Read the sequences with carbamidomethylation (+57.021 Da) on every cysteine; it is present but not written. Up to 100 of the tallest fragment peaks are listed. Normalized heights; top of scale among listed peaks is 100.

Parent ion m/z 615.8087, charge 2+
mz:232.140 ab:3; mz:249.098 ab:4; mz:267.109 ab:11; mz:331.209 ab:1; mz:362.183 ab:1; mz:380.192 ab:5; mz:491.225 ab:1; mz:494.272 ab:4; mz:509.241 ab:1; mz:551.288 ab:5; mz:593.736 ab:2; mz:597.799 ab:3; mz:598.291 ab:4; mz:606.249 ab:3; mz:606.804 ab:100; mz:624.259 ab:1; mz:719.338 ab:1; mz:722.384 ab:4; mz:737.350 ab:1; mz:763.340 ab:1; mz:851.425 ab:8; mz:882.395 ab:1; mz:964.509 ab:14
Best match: EHLEDIYVGR
Certainty: 99%
Molecular formula: C54H83N15O18
Precursor mass error: -1.0 ppm
Share of listed intensity explained: 94%
Cleavages seen: 8 of 9
Observed mass: 1229.603 Da
Residues the ladder does not order: G9-R10
Interpreted peaks:
ion	m/z
y2 +GR	232.140
y3 +V	331.209
y4 +Y	494.272
y6 +DI	722.384
y7 +E	851.425
y8 +L	964.509
y9^2+ +H	551.288
b2 +EH	267.109
b3 +L	380.192
b5 +ED	624.259
b6 +I	737.350
b2-H2O	249.098
b3-H2O	362.183
b4-H2O	491.225
b5-H2O	606.249
b6-H2O	719.338
b7-H2O	882.395
prec-H2O^2+	606.804

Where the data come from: Sample conditions: run type: standard. Fragmentation = HCD. Material: synthetic peptides.